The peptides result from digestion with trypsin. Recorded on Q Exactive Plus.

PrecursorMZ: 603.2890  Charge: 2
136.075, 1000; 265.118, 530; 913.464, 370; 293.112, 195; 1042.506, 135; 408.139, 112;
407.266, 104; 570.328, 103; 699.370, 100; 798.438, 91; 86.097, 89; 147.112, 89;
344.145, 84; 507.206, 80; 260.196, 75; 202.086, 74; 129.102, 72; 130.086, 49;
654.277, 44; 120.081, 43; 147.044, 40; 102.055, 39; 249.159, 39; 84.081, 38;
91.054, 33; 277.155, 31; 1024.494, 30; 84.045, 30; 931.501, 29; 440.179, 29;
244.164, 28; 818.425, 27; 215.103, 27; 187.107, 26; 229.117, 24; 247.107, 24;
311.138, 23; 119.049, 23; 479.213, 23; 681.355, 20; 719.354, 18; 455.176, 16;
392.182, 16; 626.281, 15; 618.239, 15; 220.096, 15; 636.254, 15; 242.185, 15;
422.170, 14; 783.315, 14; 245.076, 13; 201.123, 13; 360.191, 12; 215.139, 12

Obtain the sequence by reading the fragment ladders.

A precursor at m/z 603.2890 with charge 2+ means a neutral mass of 1204.563 Da.

Series: y; read from: C-terminus; start: water plus a proton (19.018):
y1 147.112: +128.094 = K
y2 260.196: +113.084 = L/I
y3 407.266: +147.070 = F
y4 570.328: +163.062 = Y
y5 699.370: +129.042 = E
y6 798.438: +99.068 = V
y7 913.464: +115.026 = D
y8 1042.506: +129.042 = E
Difference between MH+ and the last y ion: 163.06 = Y

b series, reading in from the N-terminus, initial value a proton (1.007):
b2 293.112: +292.105 = tentatively E + Y, order unknown
b3 408.139: +115.027 = D
b4 507.206: +99.067 = V
b5 636.254: +129.048 = E

Record: peptide YEDVEYFLK, matched; mass 1204.565 Da, calculated. Telling L from I takes more than these masses.

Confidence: near certain, 99%
Interpreted peaks:
imm(Y)	136.075
a2	265.118
y7	913.464
b2	293.112
y8	1042.506
b3	408.139
y3	407.266
y4	570.328
y5	699.370
y6	798.438
imm(L/I)	86.097
y1	147.112
int EDV	344.145
b4	507.206
y2	260.196
y1-H2O	129.102
y1-NH3	130.086
imm(F)	120.081
imm(E)	102.055
imm(K-NH3)	84.081
y4-NH3++	277.155
y8-H2O	1024.494
imm(E-H2O)	84.045
int EYF	440.179
int DV	215.103
int DV-CO	187.107
int VE	229.117
int YF	311.138
a4	479.213
y5-H2O	681.355
int VEY	392.182
b5-H2O	618.239
b5	636.254
y2-H2O	242.185
int EYF-H2O	422.170
int ED	245.076
int VE-CO	201.123